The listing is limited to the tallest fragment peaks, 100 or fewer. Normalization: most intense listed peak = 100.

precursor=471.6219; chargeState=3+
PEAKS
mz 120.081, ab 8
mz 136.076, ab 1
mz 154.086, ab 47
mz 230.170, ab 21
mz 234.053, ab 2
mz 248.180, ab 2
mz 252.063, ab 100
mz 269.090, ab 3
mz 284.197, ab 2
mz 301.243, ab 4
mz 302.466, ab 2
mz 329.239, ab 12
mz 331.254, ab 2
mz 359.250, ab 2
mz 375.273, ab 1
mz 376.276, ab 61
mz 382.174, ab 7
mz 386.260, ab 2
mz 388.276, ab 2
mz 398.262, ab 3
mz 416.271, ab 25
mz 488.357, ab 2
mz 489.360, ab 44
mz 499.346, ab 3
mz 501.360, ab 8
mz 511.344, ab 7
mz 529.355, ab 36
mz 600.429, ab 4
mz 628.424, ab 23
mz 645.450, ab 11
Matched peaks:
120.081	imm F
230.170	whole tag
248.180	y4(3+)
359.250	y1-NH3
376.276	y1
489.360	y2
628.424	y3-NH3
645.450	y3
Possible sequences:
#1 [TMT6plex]-FLT[Phospho]PRLK[TMT6plex] (confidence 90%)
Formula: C58[13C]8H112N13[15N]2O16P
Theoretical neutral mass: 1411.8358 Da
Matched intensity: 38%
Neutral mass: 1411.844 Da
Order not fixed by the main ion series: F1-T3

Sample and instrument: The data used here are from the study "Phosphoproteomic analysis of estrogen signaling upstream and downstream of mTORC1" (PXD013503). The sample was prepared from Homo sapiens. These spectra were measured on Q Exactive.